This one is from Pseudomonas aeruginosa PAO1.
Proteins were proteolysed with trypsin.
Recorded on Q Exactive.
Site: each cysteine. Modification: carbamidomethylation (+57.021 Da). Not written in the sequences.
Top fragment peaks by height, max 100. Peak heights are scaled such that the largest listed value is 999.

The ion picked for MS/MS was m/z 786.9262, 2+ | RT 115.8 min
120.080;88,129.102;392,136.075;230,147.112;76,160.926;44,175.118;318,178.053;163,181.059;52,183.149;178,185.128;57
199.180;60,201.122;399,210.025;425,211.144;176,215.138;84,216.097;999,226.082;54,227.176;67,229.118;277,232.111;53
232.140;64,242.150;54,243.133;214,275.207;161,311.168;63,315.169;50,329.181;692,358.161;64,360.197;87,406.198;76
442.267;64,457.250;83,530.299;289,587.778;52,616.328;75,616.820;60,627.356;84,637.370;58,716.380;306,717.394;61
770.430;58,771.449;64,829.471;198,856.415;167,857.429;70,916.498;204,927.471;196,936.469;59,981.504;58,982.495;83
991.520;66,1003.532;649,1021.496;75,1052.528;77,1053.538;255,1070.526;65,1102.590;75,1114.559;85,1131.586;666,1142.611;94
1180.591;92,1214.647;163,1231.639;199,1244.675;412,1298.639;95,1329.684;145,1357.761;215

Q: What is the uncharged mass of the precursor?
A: 1571.838 Da = 2 × (m/z − 1.00728).

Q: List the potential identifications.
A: SQLLQSSLWGLGGAR (confidence 0.99)

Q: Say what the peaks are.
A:
216.097 b2
329.181 b3
1131.586 y11
1003.532 y10
1244.675 y12
201.122 int(SL)
175.118 y1
716.380 y7
530.299 y6
1357.761 y13
916.498 y9
829.471 y8
360.197 y4
1114.559 y11-NH3
227.176 int(LL)
442.267 b4
311.168 b3-H2O
199.180 int(LL-CO)
242.150 int(QL)

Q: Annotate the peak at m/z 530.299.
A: The peak at m/z 530.299 is the ion y6, which here means the last 6 residues (GLGGAR), charge 1+.

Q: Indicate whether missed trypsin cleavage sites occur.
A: No missed cleavages.

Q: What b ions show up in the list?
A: b2, b3 and b4.